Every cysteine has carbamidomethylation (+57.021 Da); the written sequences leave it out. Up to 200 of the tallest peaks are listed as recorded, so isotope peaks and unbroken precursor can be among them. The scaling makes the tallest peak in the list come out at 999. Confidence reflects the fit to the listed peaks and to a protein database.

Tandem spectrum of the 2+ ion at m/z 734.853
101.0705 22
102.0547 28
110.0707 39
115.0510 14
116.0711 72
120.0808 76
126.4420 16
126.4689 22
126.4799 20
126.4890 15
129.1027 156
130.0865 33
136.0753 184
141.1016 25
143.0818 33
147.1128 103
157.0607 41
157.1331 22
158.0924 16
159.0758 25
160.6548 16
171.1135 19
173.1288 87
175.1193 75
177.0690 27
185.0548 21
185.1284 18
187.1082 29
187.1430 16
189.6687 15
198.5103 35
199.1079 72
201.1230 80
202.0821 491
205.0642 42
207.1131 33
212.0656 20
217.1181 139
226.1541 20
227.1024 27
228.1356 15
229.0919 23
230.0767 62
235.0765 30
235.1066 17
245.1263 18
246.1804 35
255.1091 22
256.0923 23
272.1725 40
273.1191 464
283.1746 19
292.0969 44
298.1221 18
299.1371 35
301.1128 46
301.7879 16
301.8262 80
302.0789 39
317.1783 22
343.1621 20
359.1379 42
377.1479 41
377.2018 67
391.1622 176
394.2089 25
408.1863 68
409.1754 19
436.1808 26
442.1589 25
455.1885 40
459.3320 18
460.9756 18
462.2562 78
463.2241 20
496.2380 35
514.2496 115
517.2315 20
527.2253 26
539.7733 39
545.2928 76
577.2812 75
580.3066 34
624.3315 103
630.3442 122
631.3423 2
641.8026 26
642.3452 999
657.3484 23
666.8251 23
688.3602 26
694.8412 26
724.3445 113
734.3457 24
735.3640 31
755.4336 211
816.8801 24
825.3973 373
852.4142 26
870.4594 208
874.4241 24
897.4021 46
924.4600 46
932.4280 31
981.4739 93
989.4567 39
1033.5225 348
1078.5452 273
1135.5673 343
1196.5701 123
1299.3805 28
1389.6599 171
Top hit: SNAYYDLPPATEK [0.99]
Modifications: none | Molecular formula: C66H97N15O23 | Matched intensity: 47% | Cleavages seen: 9 of 12 | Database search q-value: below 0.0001 | Protein match: NmrA-like domain-containing protein (SMACR_03511, A0A8S8ZJ96) | Protein positions: 351-363 | Organism: Sordaria macrospora | Residues the ladder does not order: S1-N2, P9-A10, T11-E12
Interpreted peaks:
y6	642.35
b2	202.08
b3	273.12
y9	1033.52
y7	755.43
y8	870.46
imm Y	136.08
y1-H2O	129.10
y10	1196.57
y1	147.11
y6-H2O	624.33
y5	545.29
a4	408.19
y3	377.20
PPATE internal	496.24
y1-NH3	130.09
AY-CO internal	207.11
imm E	102.05
b4	436.18
YYD internal	442.16
b3-NH3	256.09
b3-H2O	255.11
b2-NH3	185.05
a3	245.13
AY internal	235.11

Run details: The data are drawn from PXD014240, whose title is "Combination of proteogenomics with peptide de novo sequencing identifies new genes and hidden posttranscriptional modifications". Source species: Sordaria macrospora. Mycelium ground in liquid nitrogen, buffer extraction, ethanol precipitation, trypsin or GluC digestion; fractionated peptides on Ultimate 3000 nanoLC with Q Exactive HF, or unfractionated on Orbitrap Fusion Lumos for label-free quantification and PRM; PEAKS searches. Sample details: strain: R19027 (wild type); genotype: wild type; genome: PRJNA391581; material: mycelium; time: 7 days; medium: BMM liquid medium; method: trypsin digestion, pH 8. Protease: trypsin.